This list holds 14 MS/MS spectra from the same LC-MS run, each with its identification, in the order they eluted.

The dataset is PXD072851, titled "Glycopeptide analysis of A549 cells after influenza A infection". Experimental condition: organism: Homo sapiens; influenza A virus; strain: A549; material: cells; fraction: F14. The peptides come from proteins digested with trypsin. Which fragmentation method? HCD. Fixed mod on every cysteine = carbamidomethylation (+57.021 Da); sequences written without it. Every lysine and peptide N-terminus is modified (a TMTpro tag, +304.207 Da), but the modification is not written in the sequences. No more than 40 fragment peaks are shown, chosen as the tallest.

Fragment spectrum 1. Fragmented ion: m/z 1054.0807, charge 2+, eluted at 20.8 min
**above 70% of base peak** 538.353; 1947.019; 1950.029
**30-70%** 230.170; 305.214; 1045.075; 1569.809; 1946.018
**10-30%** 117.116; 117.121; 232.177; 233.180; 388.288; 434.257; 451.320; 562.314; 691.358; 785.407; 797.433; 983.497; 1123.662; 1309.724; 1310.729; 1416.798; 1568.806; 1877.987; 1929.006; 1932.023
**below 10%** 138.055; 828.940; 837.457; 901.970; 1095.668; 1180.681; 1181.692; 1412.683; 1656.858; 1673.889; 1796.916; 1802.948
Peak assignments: y1 at 451.320, y2 at 538.353, y5 at 797.433, y7 at 983.497, b1 at 434.257, b2 at 562.314, b3 at 691.358, b4 at 1123.662, b5 at 1180.681, b6 at 1309.724, b9 at 1568.806, a4 at 1095.668, cleaved tag at 305.214, b5 iso1 at 1181.692, b6 iso1 at 1310.729, b9 iso1 at 1569.809
Possible identities:
1. EQEKGEGSDSK at M+1 (very high, 99%)
Backbone bonds with an ion: 8 of 10
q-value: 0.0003
From protein: La-related protein 1 (LARP1, Q6PKG0)
Organism: Homo sapiens

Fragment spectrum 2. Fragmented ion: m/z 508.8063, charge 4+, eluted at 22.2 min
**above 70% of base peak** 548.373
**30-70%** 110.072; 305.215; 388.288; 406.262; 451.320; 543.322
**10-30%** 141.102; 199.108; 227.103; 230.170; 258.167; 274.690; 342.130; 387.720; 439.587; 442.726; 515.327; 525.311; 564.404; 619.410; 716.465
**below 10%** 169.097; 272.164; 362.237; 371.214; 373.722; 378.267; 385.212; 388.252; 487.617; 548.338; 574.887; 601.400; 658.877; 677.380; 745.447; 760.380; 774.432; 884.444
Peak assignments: y1 at 451.320, y2 at 548.373, y2(2+) at 274.690, y3 at 619.410, y4 at 716.465, y5(2+) at 574.887, y8(2+) at 745.447, b1 at 406.262, b2 at 543.322, b2(2+) at 272.164, b4(2+) at 385.212, b5 at 884.444, b5(2+) at 442.726, b6(2+) at 658.877, b6(3+) at 439.587, y3-H2O at 601.400, b2-H2O at 525.311, a1 at 378.267, a2 at 515.327, int PA-CO at 141.102, int PA at 169.097, int PE-CO at 199.108, int PE at 227.103, int PED at 342.130, int DK at 548.338, int EDK at 677.380, int PEDK at 774.432, imm H at 110.072, cleaved tag at 305.215
Possible identities:
1. THPEDKPAPK (very high, 99%)
Mass error: +1.3 ppm
Backbone bonds with an ion: 8 of 9
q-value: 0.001
From protein: 5'-3' exoribonuclease 2 (XRN2, Q9H0D6)
Organism: Homo sapiens

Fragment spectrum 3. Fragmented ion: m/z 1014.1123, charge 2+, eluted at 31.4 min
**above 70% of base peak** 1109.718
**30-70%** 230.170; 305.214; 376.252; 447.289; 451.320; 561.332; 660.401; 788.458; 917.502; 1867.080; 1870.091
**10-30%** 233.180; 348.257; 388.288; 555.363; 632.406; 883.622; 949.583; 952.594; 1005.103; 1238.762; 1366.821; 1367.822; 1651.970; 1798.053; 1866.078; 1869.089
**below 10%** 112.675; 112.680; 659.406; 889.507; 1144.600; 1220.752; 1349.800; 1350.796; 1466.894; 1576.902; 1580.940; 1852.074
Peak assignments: y1 at 451.320, y2 at 883.622, y4 at 1109.718, y5 at 1238.762, y6 at 1366.821, b1 at 376.252, b2 at 447.289, b3 at 561.332, b4 at 660.401, b5 at 788.458, b6 at 917.502, y5-H2O at 1220.752, y6-NH3 at 1349.800, a1 at 348.257, a4 at 632.406, a6 at 889.507, prec-NH3(2+) at 1005.103, int PEK at 659.406, cleaved tag at 305.214, y6-NH3 iso1 at 1350.796, y6 iso1 at 1367.822
Possible identities:
1. AANVQEPEKK at M+1 (very high, 99%)
Backbone bonds with an ion: 8 of 9
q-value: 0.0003
From protein: Ribosomal RNA processing protein 1 homolog A (RRP1, P56182)
Organism: Homo sapiens

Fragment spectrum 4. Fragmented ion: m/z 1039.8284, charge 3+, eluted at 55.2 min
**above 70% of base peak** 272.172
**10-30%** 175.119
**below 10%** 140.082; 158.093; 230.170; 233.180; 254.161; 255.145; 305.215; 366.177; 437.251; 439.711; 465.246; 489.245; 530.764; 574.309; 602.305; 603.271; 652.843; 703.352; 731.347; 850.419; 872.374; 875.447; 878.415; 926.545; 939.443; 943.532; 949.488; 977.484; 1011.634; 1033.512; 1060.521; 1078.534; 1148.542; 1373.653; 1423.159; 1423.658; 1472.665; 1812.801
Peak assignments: y1 at 175.119, y2 at 272.172, y5 at 603.271, y8 at 872.374, y9(2+) at 652.843, b1 at 465.246, b2 at 602.305, b3 at 731.347, b3(2+) at 366.177, b4 at 878.415, b4(2+) at 439.711, b5 at 977.484, b5(2+) at 489.245, b6 at 1078.534, b9 at 1472.665, b13 at 1812.801, b20(2+) at 1423.159, y1-NH3 at 158.093, y2-H2O at 254.161, y2-NH3 at 255.145, b6-H2O at 1060.521, b6-H2O(2+) at 530.764, a1 at 437.251, a2 at 574.309, a3 at 703.352, a4 at 850.419, a5 at 949.488, cleaved tag at 305.215, b20(2+) iso1 at 1423.658
Possible identities:
1. CHEFVTFSCPGADKGPDTDDPR at M+1 (very high, 99%)
Backbone bonds with an ion: 12 of 21
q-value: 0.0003
From protein: Protein kinase C alpha type (PRKCA, P17252)
Organism: Homo sapiens

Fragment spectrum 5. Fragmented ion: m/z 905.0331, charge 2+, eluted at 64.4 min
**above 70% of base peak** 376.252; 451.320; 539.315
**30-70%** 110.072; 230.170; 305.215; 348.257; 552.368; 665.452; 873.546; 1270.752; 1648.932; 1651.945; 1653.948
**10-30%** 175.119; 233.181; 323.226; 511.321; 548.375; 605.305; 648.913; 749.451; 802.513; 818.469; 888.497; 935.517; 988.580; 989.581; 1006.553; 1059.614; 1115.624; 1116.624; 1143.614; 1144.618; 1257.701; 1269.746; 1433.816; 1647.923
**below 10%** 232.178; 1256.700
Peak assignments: y1 at 451.320, y2 at 552.368, y3 at 665.452, y4 at 802.513, y5 at 873.546, y6 at 988.580, y7 at 1059.614, y9 at 1269.746, b1 at 376.252, b2 at 539.315, b4 at 749.451, b6 at 935.517, b7 at 1006.553, b8 at 1143.614, b9 at 1256.700, a1 at 348.257, a2 at 511.321, a8 at 1115.624, int PLADAH at 605.305, imm H at 110.072, cleaved tag at 305.215, y6 iso1 at 989.581, a8 iso1 at 1116.624, b8 iso1 at 1144.618, b9 iso1 at 1257.701, y9 iso1 at 1270.752
Possible identities:
1. AYPLADAHLTK at M+1 (very high, 99%)
Backbone bonds with an ion: 9 of 10
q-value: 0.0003
From protein: NHP2-like protein 1 (SNU13, P55769)
Organism: Homo sapiens

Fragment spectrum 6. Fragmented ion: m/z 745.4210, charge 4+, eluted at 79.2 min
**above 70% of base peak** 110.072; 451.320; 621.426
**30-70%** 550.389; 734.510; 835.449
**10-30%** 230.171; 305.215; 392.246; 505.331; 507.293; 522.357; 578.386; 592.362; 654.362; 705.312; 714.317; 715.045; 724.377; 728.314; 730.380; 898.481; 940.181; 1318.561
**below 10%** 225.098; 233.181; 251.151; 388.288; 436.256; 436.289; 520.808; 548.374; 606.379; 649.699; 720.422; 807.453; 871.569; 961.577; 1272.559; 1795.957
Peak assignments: y6 at 961.577, y14 at 1795.957, y14(2+) at 898.481, b1 at 436.256, b2 at 507.293, b3 at 654.362, b5(2+) at 592.362, cleaved tag at 305.215
Possible identities:
1. MAFPKPFESSSSIGAEKPR (high, 90%)
Mass error: +1.1 ppm
Backbone bonds with an ion: 5 of 18
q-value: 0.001
From protein: Pericentriolar material 1 protein (PCM1, Q15154)
Organism: Homo sapiens

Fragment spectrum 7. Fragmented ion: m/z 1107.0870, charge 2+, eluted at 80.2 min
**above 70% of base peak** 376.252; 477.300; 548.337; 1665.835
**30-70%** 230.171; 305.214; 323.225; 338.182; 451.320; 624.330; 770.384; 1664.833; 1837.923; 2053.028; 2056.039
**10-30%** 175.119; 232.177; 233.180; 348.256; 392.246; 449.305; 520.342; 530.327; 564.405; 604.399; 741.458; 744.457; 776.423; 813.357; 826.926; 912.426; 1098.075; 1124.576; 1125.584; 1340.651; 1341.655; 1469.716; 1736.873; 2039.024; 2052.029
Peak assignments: y1 at 175.119, y2 at 338.182, y6 at 813.357, y7 at 912.426, y9 at 1124.576, y11 at 1340.651, y14 at 1664.833, b1 at 376.252, b2 at 477.300, b3 at 548.337, b5 at 744.457, b3-H2O at 530.327, a1 at 348.256, a2 at 449.305, a3 at 520.342, prec-NH3(2+) at 1098.075, cleaved tag at 305.214, y9 iso1 at 1125.584, y11 iso1 at 1341.655, y14 iso1 at 1665.835
Possible identities:
1. ATAPVQSEVLVMQSEYR at M+1 (high, 95%)
Backbone bonds with an ion: 10 of 16
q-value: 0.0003
From protein: Msx2-interacting protein (SPEN, Q96T58)
Organism: Homo sapiens

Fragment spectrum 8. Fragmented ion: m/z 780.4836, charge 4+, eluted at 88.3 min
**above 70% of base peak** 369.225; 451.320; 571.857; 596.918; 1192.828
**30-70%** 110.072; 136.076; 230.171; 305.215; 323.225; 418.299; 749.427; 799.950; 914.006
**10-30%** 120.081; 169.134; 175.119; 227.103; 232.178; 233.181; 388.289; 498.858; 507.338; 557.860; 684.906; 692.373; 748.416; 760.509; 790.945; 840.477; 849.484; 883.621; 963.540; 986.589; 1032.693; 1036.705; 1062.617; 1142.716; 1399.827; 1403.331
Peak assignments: y1 at 451.320, y2 at 883.621, y3(2+) at 498.858, y5 at 1192.828, y5(2+) at 596.918, y8(2+) at 760.509, b1 at 418.299, b3(2+) at 507.338, b4 at 1142.716, b4(2+) at 571.857, b6(2+) at 684.906, b7(2+) at 749.427, b8(2+) at 799.950, b9(2+) at 849.484, b10(2+) at 914.006, b11(2+) at 963.540, b8-H2O(2+) at 790.945, b9-H2O(2+) at 840.477, int EP at 227.103, imm Y at 136.076, cleaved tag at 305.215
Possible identities:
1. LKYEPEETVEVPVLKK at M+1 (very high, 99%)
Backbone bonds with an ion: 12 of 15
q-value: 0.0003
From protein: Protein Spindly (SPDL1, Q96EA4)
Organism: Homo sapiens

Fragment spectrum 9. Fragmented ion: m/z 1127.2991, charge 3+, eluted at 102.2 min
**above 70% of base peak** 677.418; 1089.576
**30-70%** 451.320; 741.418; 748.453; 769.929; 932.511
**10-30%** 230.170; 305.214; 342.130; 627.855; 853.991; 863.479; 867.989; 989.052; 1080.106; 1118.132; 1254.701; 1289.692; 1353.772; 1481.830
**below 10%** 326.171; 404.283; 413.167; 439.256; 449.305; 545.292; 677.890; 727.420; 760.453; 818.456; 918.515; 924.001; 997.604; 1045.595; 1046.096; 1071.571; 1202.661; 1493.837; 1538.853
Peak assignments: y1 at 451.320, y3 at 677.418, y4 at 748.453, y5 at 863.479, y7 at 1089.576, y7(2+) at 545.292, y8 at 1202.661, y9 at 1289.692, b3 at 997.604, b5 at 1254.701, b5(2+) at 627.855, b6 at 1353.772, b7 at 1481.830, b7(2+) at 741.418, b8 at 1538.853, b8(2+) at 769.929, b9(2+) at 818.456, b10(2+) at 867.989, b11(2+) at 932.511, b12(2+) at 989.052, b13(2+) at 1045.595, y7-H2O at 1071.571, b11-NH3(2+) at 924.001, b14-H2O(2+) at 1080.106, int PVE at 326.171, int PED at 342.130, int PEDA at 413.167, int PVEL at 439.256, cleaved tag at 305.214, b13(2+) iso1 at 1046.096
Possible identities:
1. MKEEQVQGPVELLSIPEDAPEK at M+1 (very high, 99%)
Backbone bonds with an ion: 16 of 21
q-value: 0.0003
From protein: ESF1 homolog (ESF1, Q9H501)
Organism: Homo sapiens

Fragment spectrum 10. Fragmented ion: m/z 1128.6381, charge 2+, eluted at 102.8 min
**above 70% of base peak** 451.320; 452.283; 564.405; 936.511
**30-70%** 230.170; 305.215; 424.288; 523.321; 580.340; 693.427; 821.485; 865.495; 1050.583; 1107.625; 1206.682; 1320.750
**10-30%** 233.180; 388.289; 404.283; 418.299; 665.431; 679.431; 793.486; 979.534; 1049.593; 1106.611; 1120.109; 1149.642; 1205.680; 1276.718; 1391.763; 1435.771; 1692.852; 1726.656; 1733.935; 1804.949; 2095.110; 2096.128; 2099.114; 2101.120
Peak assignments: y1 at 451.320, y2 at 564.405, y3 at 679.431, y5 at 865.495, y6 at 979.534, y7 at 1050.583, y8 at 1149.642, b1 at 452.283, b2 at 523.321, b3 at 580.340, b4 at 693.427, b5 at 821.485, b6 at 936.511, b7 at 1049.593, b8 at 1106.611, b9 at 1205.680, b10 at 1276.718, b15 at 1804.949, a1 at 424.288, a4 at 665.431, a5 at 793.486, cleaved tag at 305.215, b8 iso1 at 1107.625, b9 iso1 at 1206.682
Possible identities:
1. FAGLQDLGVANGEDLK at M+1 (very high, 98%)
Backbone bonds with an ion: 14 of 15
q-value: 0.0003
From protein: Negative elongation factor B (NELFB, Q8WX92)
Organism: Homo sapiens

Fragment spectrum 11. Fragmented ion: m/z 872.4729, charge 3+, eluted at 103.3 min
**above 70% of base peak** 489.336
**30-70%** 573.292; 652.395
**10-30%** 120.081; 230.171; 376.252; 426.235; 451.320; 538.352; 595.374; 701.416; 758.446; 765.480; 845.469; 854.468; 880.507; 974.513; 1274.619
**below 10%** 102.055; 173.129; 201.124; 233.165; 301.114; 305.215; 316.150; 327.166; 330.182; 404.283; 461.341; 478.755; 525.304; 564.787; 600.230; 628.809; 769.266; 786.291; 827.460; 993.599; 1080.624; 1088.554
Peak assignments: y1 at 451.320, y2 at 538.352, y3 at 595.374, y4 at 652.395, y5 at 765.480, y6 at 880.507, y7 at 993.599, y8 at 1080.624, b1 at 376.252, b2 at 489.336, b4 at 701.416, b6 at 845.469, b7 at 974.513, b8 at 1088.554, b10 at 1274.619, b6-H2O at 827.460, a2 at 461.341, int LS-CO at 173.129, int LS at 201.124, int ENG at 301.114, int SLD at 316.150, int PDGSEN at 600.230, imm E at 102.055, imm F at 120.081, cleaved tag at 305.215
Possible identities:
1. AIPDGSENGEFLSLDLGGSK at M+1 (very high, 99%)
Backbone bonds with an ion: 15 of 19
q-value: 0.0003
From protein: Hexokinase HKDC1 (HKDC1, Q2TB90)
Organism: Homo sapiens

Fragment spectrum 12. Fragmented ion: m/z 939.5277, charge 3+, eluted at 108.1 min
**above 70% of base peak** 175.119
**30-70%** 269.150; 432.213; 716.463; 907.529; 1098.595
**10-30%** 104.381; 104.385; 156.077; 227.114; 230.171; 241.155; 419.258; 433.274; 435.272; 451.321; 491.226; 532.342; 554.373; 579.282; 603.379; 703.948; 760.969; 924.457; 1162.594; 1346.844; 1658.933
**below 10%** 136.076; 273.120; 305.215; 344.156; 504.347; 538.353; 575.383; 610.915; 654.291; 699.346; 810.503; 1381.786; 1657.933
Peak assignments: y1 at 156.077, y2 at 227.114, y6 at 699.346, y9 at 924.457, b5(2+) at 554.373, b6(2+) at 610.915, b8(2+) at 703.948, b9(2+) at 760.969, b10(2+) at 810.503, cleaved tag at 305.215
Possible identities:
1. KGTVLLADNVICPGAPDFLAH (high, 90%)
Mass error: +2.2 ppm
Backbone bonds with an ion: 9 of 20
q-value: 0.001
From protein: Catechol O-methyltransferase (COMT, P21964)
Organism: Homo sapiens

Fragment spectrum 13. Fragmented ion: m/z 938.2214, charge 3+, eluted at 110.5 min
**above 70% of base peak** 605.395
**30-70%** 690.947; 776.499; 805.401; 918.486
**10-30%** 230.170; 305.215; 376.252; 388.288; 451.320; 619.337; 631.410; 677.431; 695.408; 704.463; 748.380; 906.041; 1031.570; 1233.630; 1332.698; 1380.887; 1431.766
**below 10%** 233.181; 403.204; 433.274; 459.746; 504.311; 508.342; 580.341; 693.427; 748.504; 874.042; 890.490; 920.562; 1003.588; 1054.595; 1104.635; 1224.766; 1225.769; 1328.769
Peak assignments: y1 at 451.320, y2 at 508.342, y3 at 605.395, y4 at 704.463, y7 at 1380.887, y7(2+) at 690.947, b1 at 376.252, b2 at 504.311, b3 at 619.337, b4 at 748.380, b5 at 805.401, b6 at 918.486, b7 at 1031.570, b9 at 1233.630, b10 at 1332.698, b11 at 1431.766, b14(2+) at 1054.595, a6 at 890.490, int PFK at 677.431, int VPFK at 776.499, cleaved tag at 305.215
Possible identities:
1. AQDEGLLSDVVPFKVPGK at M+1 (very high, 99%)
Backbone bonds with an ion: 14 of 17
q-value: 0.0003
From protein: Trifunctional enzyme subunit beta, mitochondrial (HADHB, P55084)
Organism: Homo sapiens

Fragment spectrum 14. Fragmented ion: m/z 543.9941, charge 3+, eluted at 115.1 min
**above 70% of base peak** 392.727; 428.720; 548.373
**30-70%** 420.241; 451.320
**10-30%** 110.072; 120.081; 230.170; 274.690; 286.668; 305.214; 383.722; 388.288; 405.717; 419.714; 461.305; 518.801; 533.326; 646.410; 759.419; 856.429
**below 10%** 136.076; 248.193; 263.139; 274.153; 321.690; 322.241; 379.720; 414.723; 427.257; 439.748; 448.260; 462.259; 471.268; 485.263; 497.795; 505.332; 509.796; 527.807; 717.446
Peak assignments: y1 at 451.320, y2 at 548.373, y2(2+) at 274.690, b1 at 420.241, b2 at 533.326, b3 at 646.410, b4 at 717.446, b5 at 856.429, y5-H2O(2+) at 448.260, a2 at 505.332, cleaved tag at 305.214
Possible identities:
1. DILADLIPK with an aluminium ion in place of three protons (+23.958 Da) (unlocalised) (high, 90%)
From protein: Citrate synthase, mitochondrial (CS, O75390)
Organism: Homo sapiens